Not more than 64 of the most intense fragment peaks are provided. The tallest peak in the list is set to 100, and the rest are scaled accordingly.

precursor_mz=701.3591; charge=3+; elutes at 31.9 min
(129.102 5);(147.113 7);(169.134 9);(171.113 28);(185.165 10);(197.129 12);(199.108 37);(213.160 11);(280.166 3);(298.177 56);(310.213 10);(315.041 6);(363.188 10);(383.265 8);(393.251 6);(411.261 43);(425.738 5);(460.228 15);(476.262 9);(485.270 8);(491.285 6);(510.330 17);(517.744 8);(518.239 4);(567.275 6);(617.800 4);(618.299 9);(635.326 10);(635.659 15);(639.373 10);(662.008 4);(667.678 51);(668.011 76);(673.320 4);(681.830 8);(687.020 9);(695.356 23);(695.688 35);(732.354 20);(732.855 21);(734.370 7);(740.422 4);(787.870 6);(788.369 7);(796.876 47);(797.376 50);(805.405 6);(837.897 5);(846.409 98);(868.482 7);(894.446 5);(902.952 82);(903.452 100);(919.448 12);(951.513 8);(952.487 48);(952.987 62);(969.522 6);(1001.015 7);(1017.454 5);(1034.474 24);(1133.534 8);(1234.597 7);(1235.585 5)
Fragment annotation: y1 +K 147.113; y3 +SE 363.188; y4 +K 491.285; y6 +NE 734.370; y7 +A 805.405; y8 +N 919.448; y8++ 460.228; y9 +D 1034.474; y9++ 517.744; y10++ +V 567.275; y11 +T 1234.597; y11++ 617.800; y12++ +Q 681.830; y13++ +T 732.354; y14++ +E 796.876; y15++ +V 846.409; y16++ +L 902.952; y17++ +V 952.487; y17+++ 635.326; y18++ +P 1001.015; y18+++ 667.678; b2 +TP 199.108; b3 +V 298.177; b4 +L 411.261; b5 +V 510.330; b6 +E 639.373; b7 +T 740.422; b8 +Q 868.482; b9 +T 969.522; y1-H2O 129.102; y9-NH3 1017.454; y12-NH3++ 673.320; y14-H2O++ 787.870; y15-NH3++ 837.897; y16-NH3++ 894.446; b3-H2O 280.166; b4-H2O 393.251; b9-H2O 951.513; a2 171.113; a4 383.265; precursor-H2O+++ 695.356; precursor-NH3+++ 695.688; int(PV-CO) 169.134; int(VL-CO) 185.165; int(PV) 197.129; int(VL) 213.160; int(PVL) 310.213; y17+++ M+1 635.659; y18+++ M+1 668.011; y13++ M+1 732.855; y14-H2O++ M+1 788.369; y14++ M+1 797.376; y16++ M+1 903.452; y17++ M+1 952.987
Proposed sequence: TPVLVETQTVDNANEKSEK - 0.99
Modified residues: none; Calculated monoisotopic mass: 2101.0539 Da; Precursor error: +0.7 ppm; Share of listed intensity explained: 95%; Protein's organism: Homo sapiens; Order not fixed by the main ion series: N14-E15, S17-E18

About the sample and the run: The origin of the sample is Homo sapiens. The protein sample was treated with trypsin for digestion. The peptide ions were fragmented by HCD.